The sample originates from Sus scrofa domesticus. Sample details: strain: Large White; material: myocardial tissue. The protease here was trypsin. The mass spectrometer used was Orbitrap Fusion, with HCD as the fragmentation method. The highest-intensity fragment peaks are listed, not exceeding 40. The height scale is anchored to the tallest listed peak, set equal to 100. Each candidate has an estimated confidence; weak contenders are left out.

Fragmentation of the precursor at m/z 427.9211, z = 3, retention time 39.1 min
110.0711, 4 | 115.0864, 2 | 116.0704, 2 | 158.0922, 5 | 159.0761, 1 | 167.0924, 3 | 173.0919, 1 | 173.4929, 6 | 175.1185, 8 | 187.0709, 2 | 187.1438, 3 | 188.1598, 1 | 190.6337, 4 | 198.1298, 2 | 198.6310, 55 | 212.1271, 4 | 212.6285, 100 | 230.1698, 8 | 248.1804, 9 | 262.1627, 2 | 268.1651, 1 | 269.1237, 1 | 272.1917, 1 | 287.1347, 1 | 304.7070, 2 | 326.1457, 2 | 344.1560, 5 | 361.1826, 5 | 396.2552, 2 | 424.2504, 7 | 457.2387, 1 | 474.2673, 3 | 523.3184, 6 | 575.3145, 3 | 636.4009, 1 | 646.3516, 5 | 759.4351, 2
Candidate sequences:
1. [+229.1629]-H[+57.0215]VLATLGER (prob. 90%)
Mods: a TMT 6/10/11-plex tag on the N-terminus and carbamidomethylation on H1
Elemental formula: C53[13C]4H97N16[15N]O16
Monoisotopic mass: 1280.7404 Da
Mass error: +0.9 ppm
Share of listed intensity explained: 64%
Backbone bonds with an ion: 7 of 8
Fragment assignments:
y1 175.12
y3 361.18
y4 474.27
y5 575.31
y6 646.35
y7 759.44
b1 424.25
b1(2+) 212.63
b2 523.32
b2(2+) 262.16
b3 636.40
y1-NH3 158.09
y2-NH3 287.13
y3-NH3 344.16
y4-NH3 457.24
a1 396.26
GE-CO internal 159.08
AT internal 173.09
GE internal 187.07
Imm-H 110.07
cleaved tag 230.17